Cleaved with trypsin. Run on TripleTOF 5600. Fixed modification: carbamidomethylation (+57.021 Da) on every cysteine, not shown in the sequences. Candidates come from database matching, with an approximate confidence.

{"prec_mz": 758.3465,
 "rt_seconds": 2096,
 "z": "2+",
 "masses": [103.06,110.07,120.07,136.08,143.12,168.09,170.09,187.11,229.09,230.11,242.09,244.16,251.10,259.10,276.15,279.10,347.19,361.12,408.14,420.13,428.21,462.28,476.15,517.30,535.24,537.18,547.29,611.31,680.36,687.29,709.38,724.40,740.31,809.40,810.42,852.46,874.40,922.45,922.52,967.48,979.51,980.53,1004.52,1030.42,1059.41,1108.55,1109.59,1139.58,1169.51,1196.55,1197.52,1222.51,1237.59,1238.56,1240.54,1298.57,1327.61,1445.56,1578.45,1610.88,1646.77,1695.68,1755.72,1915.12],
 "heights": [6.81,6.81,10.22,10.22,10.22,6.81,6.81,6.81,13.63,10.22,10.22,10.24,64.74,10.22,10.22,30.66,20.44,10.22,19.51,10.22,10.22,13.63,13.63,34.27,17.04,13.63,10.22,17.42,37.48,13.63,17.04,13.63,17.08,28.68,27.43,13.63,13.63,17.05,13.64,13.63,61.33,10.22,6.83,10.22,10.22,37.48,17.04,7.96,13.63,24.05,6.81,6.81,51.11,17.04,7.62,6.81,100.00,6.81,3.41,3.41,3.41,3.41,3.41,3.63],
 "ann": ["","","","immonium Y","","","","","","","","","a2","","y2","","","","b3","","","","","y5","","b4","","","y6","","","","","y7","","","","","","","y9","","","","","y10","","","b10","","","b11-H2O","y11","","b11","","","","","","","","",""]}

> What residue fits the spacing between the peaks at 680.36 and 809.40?
Delta = 129.04; match: glutamate (E) (residue mass 129.04).

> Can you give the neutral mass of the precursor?
1514.678 Da; that is (m/z − 1.00728) times 2.

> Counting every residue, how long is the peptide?
Residue count: 13.

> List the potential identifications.
1. DYEEGLEYGIAEK - almost certain, 99%